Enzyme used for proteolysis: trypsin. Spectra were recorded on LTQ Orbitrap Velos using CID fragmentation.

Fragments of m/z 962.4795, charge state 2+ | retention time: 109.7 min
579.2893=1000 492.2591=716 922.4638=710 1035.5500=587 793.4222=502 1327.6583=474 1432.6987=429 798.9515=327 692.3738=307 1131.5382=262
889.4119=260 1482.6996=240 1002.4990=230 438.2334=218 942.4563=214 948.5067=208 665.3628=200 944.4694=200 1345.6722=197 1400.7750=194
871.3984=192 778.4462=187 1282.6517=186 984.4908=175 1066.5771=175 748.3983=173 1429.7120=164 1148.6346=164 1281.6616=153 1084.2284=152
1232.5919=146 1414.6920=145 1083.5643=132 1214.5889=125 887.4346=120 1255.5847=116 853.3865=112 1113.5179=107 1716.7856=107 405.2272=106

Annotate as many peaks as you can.
y3 +MVR at 405.2272, y4 +S at 492.2591, y5 +S at 579.2893, y6 +I at 692.3738, y7 +T at 793.4222, y8 +E at 922.4638, y9 +I at 1035.5500, y10 +I at 1148.6346, b8 at 889.4119, b9 +I at 1002.4990, b10 +E at 1131.5382, b11 +T at 1232.5919, b12 +I at 1345.6722, b13 +S at 1432.6987, b8-H2O at 871.3984, b9-H2O at 984.4908, b12-H2O at 1327.6583, b13-H2O at 1414.6920

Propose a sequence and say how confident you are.
STLTDEEIIETISSMVR (secure, 99%)

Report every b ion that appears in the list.
b8, b9, b10, b11, b12 and b13.

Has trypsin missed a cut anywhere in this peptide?
No missed cleavages.

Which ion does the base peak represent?
The peak at m/z 579.2893 is assigned to y5, which represents the last 5 residues (SSMVR), charge 1+.

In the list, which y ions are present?
y3, y4, y5, y6, y7, y8, y9 and y10.